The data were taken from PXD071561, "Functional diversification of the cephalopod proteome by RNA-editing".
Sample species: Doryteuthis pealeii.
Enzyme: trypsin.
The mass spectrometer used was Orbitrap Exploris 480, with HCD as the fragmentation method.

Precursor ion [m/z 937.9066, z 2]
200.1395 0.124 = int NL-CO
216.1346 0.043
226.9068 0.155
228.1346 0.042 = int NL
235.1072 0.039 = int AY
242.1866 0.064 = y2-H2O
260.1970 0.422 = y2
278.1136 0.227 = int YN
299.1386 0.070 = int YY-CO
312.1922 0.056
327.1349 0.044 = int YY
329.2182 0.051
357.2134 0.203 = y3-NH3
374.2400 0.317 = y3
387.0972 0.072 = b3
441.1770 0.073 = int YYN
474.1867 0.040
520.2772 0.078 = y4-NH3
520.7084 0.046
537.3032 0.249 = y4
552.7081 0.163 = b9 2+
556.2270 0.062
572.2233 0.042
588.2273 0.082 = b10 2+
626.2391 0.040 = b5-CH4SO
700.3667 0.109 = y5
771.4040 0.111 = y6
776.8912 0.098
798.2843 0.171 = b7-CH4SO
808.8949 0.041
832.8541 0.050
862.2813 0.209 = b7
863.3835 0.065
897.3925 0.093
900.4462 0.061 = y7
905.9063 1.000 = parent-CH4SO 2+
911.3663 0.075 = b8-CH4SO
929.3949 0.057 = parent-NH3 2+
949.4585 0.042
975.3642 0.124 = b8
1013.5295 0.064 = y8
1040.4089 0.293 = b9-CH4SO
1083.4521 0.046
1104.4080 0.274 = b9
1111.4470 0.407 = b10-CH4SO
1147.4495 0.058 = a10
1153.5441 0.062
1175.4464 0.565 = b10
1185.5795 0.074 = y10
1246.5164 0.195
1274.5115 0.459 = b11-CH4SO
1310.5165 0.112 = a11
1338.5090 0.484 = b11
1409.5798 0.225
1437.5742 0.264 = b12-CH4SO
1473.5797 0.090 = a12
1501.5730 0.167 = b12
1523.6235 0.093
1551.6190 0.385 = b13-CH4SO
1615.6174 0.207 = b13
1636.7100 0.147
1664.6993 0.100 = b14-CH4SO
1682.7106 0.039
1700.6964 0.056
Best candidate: C[+57.0215]DQ[-17.0265]M[+15.9949]RGDIEAYYNLK
P(correct): 60%
Runners-up: n/a
Precursor neutral mass: 1873.799 Da